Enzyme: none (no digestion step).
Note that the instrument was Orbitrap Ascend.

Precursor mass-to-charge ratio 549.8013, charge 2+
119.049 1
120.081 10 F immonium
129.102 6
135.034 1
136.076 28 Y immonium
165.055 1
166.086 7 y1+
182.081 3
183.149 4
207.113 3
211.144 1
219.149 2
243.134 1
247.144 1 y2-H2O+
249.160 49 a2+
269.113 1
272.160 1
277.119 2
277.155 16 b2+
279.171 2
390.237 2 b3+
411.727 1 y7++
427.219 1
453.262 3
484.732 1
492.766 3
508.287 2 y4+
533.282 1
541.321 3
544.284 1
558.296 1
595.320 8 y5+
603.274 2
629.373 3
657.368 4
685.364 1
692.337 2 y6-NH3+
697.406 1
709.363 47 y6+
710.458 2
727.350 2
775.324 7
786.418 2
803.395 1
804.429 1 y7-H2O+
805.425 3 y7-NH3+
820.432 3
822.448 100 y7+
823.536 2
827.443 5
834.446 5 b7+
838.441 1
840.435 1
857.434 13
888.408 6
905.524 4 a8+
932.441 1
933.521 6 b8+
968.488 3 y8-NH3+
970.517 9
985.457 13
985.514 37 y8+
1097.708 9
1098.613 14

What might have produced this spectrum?
* IYINSRSVF: 99%